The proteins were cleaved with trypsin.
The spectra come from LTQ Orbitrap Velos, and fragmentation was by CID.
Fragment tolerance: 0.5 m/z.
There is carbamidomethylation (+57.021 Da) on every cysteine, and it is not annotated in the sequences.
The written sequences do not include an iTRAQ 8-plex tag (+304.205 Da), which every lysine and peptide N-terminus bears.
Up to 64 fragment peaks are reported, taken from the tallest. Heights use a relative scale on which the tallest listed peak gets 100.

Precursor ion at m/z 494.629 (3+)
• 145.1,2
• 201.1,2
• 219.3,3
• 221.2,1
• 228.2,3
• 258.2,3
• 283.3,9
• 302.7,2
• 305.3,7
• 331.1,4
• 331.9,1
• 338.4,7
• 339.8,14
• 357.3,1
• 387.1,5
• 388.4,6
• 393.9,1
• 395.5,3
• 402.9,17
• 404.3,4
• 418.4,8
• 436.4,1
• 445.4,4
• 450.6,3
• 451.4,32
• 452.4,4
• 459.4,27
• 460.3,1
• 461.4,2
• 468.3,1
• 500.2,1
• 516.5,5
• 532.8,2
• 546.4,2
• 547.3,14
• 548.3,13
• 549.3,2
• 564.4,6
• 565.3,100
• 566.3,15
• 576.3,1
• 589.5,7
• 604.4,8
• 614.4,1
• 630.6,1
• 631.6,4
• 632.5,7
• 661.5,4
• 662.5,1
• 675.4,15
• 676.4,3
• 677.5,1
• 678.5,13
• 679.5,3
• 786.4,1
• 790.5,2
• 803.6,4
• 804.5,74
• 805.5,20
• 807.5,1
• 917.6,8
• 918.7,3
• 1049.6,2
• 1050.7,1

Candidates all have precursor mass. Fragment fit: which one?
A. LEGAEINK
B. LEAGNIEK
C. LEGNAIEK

Result: A, LEGAEINK. Looking at matched b and y ions, we get 15 for A, 8 for B and 6 for C.

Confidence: 0.99
Fragment assignments: 451.4 = y1; 565.3 = y2; 283.3 = y2^2+; 678.5 = y3; 339.8 = y3^2+; 807.5 = y4; 404.3 = y4^2+; 418.4 = b1; 547.3 = b2; 604.4 = b3; 675.4 = b4; 338.4 = b4^2+; 804.5 = b5; 402.9 = b5^2+; 917.6 = b6; 516.5 = b7^2+; 661.5 = y3-17; 459.4 = b6^2+ or y6-18^2+; 452.4 = y1 13C; 566.3 = y2 13C; 662.5 = y3-17 13C; 676.4 = b4 13C; 679.5 = y3 13C; 805.5 = b5 13C; 918.7 = b6 13C